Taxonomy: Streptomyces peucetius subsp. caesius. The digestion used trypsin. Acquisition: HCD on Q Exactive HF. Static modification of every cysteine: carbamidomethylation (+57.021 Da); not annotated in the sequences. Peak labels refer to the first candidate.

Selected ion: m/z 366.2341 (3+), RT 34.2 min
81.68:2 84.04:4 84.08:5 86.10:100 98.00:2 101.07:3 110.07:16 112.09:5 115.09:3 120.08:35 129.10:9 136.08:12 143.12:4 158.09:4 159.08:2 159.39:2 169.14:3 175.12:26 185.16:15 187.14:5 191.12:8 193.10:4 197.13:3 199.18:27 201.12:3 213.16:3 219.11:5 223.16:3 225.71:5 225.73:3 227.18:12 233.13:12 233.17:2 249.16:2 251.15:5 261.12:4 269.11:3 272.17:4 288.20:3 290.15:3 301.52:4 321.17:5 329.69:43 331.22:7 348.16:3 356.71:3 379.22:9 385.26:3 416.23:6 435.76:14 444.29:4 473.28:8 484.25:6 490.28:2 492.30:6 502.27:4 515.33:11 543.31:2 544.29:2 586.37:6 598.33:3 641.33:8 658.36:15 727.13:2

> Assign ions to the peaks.
* 175.12 = y1 +R
* 658.36 = y5
* 329.69 = y5++
* 379.22 = y6++ +V
* 435.76 = y7++ +L
* 492.30 = y8++ +I
* 227.18 = b2 +II
* 158.09 = y1-NH3
* 544.29 = y4-NH3
* 641.33 = y5-NH3
* 321.17 = y5-NH3++
* 199.18 = a2
* 169.14 = int(VP-CO)
* 185.16 = int(LV-CO)
* 197.13 = int(VP)
* 213.16 = int(LV)
* 484.25 = int(PTER)
* 84.04 = imm. E-H2O
* 86.10 = imm. L/I
* 112.09 = imm. R-NH3

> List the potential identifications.
- IILVPTERR	99%

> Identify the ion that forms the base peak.
The ion at m/z 86.10 is imm. L/I, corresponding to the immonium ion of leucine or isoleucine.

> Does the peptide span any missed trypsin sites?
The sequence shows 1: after R8.